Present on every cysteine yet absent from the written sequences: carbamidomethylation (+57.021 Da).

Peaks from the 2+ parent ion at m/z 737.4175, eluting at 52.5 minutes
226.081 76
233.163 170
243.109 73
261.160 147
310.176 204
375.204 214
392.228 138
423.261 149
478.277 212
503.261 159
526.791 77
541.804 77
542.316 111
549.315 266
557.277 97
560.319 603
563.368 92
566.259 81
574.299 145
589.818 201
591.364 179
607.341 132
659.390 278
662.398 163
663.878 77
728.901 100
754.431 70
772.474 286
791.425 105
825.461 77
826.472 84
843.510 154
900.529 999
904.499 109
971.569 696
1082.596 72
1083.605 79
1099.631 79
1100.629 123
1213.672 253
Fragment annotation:
a2	233.163
internal-NQ	243.109
b2	261.160
y2	310.176
b3	375.204
y3	423.261
b4	503.261
y10-17^2	541.804
b5-17	557.277
y4	560.319
b5	574.299
y11^2	607.341
y5	659.390
y12^2	663.878
precursor-17^2	728.901
y6	772.474
y7	843.510
y8	900.529
y9	971.569
y10-17	1082.596
y10-17 iso1	1083.605
y10	1099.631
y11	1213.672
Match: FLNQAGALVHIYK
Match probability: 0.99
Other contenders: -
Theoretical neutral mass: 1472.8140 Da | Bonds covered: 11 of 12 | Order not shown by the fragments: Y12-K13

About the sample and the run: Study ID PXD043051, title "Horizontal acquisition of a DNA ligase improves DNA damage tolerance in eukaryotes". Material from Adineta vaga was analysed. Protease: trypsin. The instrument was timsTOF Pro.